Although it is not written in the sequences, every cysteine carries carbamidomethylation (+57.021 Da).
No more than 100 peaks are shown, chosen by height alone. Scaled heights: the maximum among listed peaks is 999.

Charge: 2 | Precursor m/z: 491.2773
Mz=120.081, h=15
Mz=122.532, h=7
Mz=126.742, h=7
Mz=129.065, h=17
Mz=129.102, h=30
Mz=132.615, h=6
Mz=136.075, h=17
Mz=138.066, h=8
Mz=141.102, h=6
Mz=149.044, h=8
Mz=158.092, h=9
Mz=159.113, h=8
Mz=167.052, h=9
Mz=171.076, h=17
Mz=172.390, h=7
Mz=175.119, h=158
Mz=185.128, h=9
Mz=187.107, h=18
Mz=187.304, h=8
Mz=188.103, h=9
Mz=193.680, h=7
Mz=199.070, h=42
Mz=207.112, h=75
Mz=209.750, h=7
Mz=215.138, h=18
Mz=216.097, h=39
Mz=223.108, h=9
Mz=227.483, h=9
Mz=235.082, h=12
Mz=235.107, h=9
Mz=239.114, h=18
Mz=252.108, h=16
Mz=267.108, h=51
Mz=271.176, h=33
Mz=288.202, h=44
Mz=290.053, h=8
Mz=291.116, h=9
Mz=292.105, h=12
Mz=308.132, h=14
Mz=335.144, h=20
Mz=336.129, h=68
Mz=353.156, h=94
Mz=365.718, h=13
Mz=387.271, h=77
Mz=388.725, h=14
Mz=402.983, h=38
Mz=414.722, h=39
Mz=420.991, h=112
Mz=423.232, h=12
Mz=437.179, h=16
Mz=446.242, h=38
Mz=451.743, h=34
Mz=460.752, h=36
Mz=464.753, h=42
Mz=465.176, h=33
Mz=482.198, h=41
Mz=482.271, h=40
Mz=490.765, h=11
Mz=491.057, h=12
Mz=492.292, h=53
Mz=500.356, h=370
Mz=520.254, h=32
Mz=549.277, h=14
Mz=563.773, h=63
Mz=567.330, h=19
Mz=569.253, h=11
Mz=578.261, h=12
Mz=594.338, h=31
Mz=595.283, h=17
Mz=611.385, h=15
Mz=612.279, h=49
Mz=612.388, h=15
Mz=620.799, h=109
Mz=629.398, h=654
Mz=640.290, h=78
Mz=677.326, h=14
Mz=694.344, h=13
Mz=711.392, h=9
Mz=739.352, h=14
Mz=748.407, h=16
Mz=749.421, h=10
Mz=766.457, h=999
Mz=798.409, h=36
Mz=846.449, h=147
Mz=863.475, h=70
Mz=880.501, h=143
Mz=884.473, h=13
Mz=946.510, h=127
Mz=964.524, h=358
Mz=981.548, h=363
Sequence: TNHELVLR, secure
Mods: none
Elemental formula: C42H72N14O13
Cleavages seen: 7 of 7
Order taken from the database: none
Peak identities:
y1	175.119
y2	288.202
y3	387.271
y4	500.356
y5	629.398
y6	766.457
y7	880.501
b2	216.097
b3	353.156
b4	482.198
b5	595.283
y1-NH3	158.092
y2-NH3	271.176
y5-H2O	611.385
y7-NH3	863.475
b2-NH3	199.070
b3-H2O	335.144
b3-NH3	336.129
b4-NH3	465.176
b5-NH3	578.261
b6-NH3	677.326
a2	188.103
parent-H2O^2+	482.271
parent	981.548
internal HE-CO	239.114
internal NH	252.108
internal HE	267.108

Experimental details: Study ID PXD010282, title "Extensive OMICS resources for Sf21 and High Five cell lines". Organisms in this study: Spodoptera frugiperda and Trichoplusia ni. Conditions of this sample: strain: High Five; material: cells; extract: tryptic peptides, high pH reversed-phase prefractionated; method: MaxQuant Andromeda peak list, HCD FTMS. Digestion enzyme: trypsin. These are deconvoluted peaks, so an ion of higher charge, the precursor included, can appear at its 1+ m/z.